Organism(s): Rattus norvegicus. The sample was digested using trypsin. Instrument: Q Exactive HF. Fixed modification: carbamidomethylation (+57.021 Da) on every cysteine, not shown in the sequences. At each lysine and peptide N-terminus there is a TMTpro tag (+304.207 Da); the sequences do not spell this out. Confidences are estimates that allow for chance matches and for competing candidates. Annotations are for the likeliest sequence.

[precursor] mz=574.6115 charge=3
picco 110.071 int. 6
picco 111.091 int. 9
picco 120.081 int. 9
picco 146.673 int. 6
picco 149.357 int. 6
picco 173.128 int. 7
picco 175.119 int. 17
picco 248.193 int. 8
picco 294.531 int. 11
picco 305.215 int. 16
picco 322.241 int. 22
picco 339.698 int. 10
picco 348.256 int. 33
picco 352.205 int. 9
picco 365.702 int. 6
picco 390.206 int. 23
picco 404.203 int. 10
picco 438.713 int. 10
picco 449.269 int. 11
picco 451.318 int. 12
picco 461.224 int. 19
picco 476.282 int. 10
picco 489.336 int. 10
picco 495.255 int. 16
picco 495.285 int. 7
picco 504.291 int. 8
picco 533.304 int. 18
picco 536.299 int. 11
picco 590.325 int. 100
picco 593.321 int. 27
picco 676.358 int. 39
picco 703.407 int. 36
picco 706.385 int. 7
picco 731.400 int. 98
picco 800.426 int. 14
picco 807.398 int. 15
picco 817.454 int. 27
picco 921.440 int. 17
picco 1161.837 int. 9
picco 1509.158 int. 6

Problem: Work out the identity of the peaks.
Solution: 175.119 y1 +R; 476.282 y4 +SLT; 533.304 y5 +G; 590.325 y6 +G; 703.407 y7 +L; 352.205 y7++; 817.454 y8 +N; 449.269 b2 +SG; 536.299 b3 +S; 593.321 b4 +G; 800.426 y8-NH3; 676.358 b5-H3PO4; 807.398 b6-H3PO4; 921.440 b7-H3PO4; 305.215 intact tag

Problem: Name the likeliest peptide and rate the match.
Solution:
1. SGSGT[+79.9663]MNLGGSLTR (very high, 99%)

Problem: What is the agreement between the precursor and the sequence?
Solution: That is an error of -0.8 ppm, since the calculated m/z is 574.6119.

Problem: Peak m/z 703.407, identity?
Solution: Peak m/z 703.407 -> y7: the last 7 residues (LGGSLTR), charge 1+.

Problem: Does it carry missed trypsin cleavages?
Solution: Count: 0.